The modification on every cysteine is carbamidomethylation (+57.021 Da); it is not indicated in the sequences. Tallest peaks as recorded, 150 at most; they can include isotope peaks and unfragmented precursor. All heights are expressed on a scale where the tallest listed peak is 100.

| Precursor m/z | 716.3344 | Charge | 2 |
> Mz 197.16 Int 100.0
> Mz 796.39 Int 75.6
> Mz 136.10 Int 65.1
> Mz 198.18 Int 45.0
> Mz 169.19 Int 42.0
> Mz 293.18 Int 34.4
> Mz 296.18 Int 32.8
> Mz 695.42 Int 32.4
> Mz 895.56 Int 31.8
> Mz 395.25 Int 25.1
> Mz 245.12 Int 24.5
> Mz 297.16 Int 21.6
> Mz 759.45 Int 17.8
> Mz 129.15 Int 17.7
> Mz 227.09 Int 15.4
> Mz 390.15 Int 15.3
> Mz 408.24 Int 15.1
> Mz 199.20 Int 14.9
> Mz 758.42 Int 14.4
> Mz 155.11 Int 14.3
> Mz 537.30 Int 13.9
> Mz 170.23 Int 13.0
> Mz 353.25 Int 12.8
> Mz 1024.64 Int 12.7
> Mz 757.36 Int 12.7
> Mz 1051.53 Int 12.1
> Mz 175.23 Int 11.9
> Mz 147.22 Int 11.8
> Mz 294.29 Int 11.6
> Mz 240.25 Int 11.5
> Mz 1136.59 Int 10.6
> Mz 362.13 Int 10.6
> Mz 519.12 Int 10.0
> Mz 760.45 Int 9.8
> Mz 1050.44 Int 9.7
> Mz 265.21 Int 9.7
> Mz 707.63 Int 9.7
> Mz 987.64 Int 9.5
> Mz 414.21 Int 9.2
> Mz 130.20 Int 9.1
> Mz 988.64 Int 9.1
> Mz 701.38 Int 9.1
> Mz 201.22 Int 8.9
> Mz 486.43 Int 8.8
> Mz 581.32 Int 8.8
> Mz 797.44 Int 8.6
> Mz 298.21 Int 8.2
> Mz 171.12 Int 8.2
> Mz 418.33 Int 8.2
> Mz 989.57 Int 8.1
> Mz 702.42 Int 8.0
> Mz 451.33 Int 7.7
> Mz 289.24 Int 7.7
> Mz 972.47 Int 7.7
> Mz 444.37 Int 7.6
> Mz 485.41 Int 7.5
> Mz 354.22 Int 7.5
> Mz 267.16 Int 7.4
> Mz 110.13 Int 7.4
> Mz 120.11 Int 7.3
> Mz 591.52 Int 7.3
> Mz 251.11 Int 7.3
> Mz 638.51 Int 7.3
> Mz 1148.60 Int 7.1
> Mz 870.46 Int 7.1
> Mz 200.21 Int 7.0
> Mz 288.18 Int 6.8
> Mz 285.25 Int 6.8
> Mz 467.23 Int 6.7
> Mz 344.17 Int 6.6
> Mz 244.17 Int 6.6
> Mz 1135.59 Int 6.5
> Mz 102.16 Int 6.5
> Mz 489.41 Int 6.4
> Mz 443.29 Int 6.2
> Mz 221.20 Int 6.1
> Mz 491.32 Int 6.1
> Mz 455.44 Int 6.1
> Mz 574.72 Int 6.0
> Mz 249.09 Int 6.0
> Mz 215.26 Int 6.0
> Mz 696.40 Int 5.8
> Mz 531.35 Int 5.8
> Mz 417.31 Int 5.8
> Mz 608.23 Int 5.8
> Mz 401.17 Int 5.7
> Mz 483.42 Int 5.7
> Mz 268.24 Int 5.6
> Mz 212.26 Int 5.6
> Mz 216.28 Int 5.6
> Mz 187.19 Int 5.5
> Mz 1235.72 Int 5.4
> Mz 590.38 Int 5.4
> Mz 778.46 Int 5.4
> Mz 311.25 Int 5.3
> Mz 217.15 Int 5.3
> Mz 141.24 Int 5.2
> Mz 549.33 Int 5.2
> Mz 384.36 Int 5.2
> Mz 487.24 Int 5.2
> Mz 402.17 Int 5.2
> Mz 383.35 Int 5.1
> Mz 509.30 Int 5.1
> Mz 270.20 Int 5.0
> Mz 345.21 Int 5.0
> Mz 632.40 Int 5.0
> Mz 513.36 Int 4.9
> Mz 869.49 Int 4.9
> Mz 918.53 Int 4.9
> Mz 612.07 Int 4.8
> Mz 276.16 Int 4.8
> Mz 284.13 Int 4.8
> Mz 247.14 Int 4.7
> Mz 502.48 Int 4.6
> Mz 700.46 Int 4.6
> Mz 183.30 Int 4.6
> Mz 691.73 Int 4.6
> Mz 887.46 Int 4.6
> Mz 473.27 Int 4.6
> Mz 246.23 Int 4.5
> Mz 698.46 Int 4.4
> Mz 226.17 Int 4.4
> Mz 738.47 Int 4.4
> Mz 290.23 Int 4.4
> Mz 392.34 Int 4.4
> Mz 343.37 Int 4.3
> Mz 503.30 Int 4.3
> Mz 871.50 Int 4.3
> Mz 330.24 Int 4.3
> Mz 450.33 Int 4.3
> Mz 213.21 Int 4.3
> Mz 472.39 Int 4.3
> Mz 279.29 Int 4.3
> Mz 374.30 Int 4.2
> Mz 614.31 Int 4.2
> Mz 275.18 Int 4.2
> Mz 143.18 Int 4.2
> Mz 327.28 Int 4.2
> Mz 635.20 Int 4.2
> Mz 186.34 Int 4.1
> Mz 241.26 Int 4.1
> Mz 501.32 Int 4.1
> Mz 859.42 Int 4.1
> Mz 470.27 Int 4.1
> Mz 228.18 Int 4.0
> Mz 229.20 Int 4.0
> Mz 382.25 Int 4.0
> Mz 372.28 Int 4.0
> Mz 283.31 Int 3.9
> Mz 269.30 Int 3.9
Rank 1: EDYEVTGGSVTFK - firm
PTMs: none | Elemental formula: C63H94N14O24 | Theoretical neutral mass: 1430.6565 Da | Intensity explained: 27% | Bonds covered: 8 of 12 | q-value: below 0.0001 | Precursor neutral mass: 1430.654 Da | Residues whose order the peaks leave open: E1-D2, S9-V10, T11-F12
Fragment ions: y8 at 796.39 | imm. Y at 136.10 | y7 at 695.42 | y9 at 895.56 | y3 at 395.25 | b2 at 245.12 | y1-H2O at 129.15 | b2-H2O at 227.09 | b3-H2O at 390.15 | b3 at 408.24 | b4 at 537.30 | y10 at 1024.64 | y1 at 147.22 | prec-H2O 2+ at 707.63 | y5 at 581.32 | y8 isotope at 797.44 | imm. F at 120.11 | a1 at 102.16 | y7 isotope at 696.40 | y8-H2O at 778.46 | a4 at 509.30

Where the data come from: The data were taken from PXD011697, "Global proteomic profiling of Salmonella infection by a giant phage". Conditions of this sample: organism: Salmonella enterica serovar Typhimurium; material: cells; medium: M9CA medium with glucose. Proteolytic enzyme: trypsin. Instrument used: Orbitrap Fusion Lumos. Expect fragment mass errors of up to 0.5 m/z.